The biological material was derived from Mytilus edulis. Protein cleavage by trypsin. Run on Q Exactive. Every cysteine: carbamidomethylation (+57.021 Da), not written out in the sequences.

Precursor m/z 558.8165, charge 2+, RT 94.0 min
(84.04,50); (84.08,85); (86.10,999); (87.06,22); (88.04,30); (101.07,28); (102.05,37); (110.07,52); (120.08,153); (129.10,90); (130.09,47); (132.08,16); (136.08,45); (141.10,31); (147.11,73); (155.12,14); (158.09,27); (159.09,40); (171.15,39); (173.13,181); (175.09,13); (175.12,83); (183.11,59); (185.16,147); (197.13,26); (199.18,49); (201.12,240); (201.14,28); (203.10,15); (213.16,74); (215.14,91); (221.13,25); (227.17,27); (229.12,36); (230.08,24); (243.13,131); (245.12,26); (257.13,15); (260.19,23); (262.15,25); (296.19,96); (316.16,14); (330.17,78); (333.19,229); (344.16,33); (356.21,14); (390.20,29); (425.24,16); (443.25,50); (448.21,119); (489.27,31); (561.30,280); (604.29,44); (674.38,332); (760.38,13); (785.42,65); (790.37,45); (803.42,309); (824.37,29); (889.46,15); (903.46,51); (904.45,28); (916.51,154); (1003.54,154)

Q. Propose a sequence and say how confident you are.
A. LSLEIIDASR
Confidence: 0.99
Alternatives: n/a

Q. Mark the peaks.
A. E-H2O immonium = 84.04; L/I immonium = 86.10; D immonium = 88.04; E immonium = 102.05; y1-NH3 = 158.09; a2 = 173.13; y1 = 175.12; b2-H2O = 183.11; int(II-CO) = 199.18; b2 = 201.12; int(LE-CO) = 215.14; int(II) = 227.17; int(ID) = 229.12; int(LE) = 243.13; y2-NH3 = 245.12; y2 = 262.15; b3-H2O = 296.19; y3-NH3 = 316.16; int(SLE) = 330.17; y3 = 333.19; int(LEI) = 356.21; b4-H2O = 425.24; b4 = 443.25; y4 = 448.21; y5 = 561.30; y6 = 674.38; y7-H2O = 785.42; y7 = 803.42; y8 = 916.51; y9 = 1003.54

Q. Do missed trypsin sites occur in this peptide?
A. None.